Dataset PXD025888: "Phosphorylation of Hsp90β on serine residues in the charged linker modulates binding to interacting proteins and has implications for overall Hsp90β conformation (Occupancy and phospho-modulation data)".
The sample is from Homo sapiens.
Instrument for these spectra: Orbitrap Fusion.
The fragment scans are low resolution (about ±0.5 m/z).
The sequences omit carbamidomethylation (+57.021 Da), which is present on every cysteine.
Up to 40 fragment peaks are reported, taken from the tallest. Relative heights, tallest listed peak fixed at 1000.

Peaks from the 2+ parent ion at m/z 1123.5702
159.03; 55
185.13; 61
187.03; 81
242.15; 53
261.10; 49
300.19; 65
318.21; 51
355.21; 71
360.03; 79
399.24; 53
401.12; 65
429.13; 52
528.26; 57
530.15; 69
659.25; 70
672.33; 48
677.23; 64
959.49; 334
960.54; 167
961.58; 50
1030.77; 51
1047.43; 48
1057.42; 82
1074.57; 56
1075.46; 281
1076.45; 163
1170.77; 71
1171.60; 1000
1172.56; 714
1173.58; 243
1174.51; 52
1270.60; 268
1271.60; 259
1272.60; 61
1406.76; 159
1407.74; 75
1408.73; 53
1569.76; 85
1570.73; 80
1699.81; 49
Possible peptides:
1. SVMTEEYK[+8.0142]VPDGMVGFIIGR[+10.0083], probability 99%
Modified residues: a heavy SILAC label on K8 and a heavy SILAC label on R20
Elemental formula: C87[13C]12H158N18[15N]6O30S2
Calculated monoisotopic mass: 2245.1242 Da
Matched intensity: 71%
Cleavages seen: 12 of 19
Protein: Far upstream element-binding protein 1 (FUBP1, Q96AE4)
Neutral mass: 2245.126 Da
What each peak is: 159.03 (a2), 185.13 (y1), 187.03 (b2), 242.15 (y2), 300.19 (b3-18), 318.21 (b3), 355.21 (y3), 401.12 (b4-18), 530.15 (b5-18), 659.25 (b6-18), 672.33 (y6), 677.23 (b6), 959.49 (y9), 960.54 (y9 iso1), 1030.77 (y18^2), 1047.43 (a9), 1057.42 (b9-18 or y10-17), 1074.57 (y10), 1075.46 (b9), 1076.45 (b9 iso1), 1171.60 (y11), 1270.60 (y12), 1271.60 (y12 iso1), 1406.76 (y13), 1407.74 (y13 iso1), 1569.76 (y14), 1570.73 (y14 iso1)